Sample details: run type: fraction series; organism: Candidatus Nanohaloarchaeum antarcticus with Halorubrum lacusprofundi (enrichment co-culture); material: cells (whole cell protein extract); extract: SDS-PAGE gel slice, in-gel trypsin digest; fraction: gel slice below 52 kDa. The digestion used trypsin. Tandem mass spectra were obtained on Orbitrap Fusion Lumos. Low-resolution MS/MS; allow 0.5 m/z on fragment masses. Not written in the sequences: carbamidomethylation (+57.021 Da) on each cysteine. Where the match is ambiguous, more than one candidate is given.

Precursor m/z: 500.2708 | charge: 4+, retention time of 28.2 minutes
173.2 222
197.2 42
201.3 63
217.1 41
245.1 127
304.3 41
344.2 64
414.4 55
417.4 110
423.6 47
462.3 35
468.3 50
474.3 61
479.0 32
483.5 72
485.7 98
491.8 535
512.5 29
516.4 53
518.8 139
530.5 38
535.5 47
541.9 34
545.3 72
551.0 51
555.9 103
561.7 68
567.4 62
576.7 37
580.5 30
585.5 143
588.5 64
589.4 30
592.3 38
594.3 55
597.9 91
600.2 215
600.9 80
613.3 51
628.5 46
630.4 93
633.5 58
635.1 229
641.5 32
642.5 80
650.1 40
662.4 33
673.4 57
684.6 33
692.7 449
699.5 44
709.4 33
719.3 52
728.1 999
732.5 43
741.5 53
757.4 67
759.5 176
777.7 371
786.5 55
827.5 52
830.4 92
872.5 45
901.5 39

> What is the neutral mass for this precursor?
1997.054 Da = 4 × (m/z − 1.00728).

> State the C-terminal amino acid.
R, that is, arginine.

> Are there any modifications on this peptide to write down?
Negative.

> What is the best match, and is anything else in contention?
SLDEVADVSRVPQKEIGR
Confidence: firm

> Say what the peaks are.
- 173.2: a(2) or y(3)++
- 474.3: y(4)
- 485.7: y(13)+++
- 518.8: y(14)+++
- 541.9: y(9)++
- 585.5: y(10)++
- 600.2: y(16)+++
- 635.1: y(11)++ or b(12)++
- 692.7: y(12)++
- 728.1: y(13)++
- 777.7: y(14)++